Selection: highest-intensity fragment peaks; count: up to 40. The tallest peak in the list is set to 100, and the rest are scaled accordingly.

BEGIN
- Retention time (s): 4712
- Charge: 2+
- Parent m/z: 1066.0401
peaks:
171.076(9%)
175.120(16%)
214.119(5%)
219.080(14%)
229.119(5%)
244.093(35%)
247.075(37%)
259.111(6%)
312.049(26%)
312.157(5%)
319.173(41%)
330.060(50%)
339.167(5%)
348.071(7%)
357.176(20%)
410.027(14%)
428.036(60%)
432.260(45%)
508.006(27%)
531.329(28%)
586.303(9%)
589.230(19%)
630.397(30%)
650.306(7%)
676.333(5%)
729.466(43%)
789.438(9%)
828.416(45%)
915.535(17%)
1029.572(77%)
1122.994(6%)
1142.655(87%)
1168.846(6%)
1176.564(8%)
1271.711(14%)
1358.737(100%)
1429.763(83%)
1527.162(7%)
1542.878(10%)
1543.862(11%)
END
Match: DMVNELASEINADVVVIGSR (almost certain)
Theoretical neutral mass: 2130.0627 Da
Intensity explained: 69%
Order not fixed by the main ion series: D1-M2, V3-E5, A12-D13, G18-S19
Fragment assignments:
175.120,y(1)
214.119,internal-VN
219.080,a(2)
244.093,internal-NE
247.075,b(2)
319.173,y(3)
339.167,internal-NEL-H2O
357.176,internal-NEL
432.260,y(4)
531.329,y(5)
589.230,b(5)
630.397,y(6)
729.466,y(7)
915.535,y(9)
1029.572,y(10)
1142.655,y(11)
1271.711,y(12)
1358.737,y(13)
1429.763,y(14)
1542.878,y(15)

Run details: Runs appear to be phosphoproteomic analyses (HAMMOC phosphopeptide enrichment) of Klebsiella pneumoniae and a magA-related sample. The proteins were cleaved with trypsin.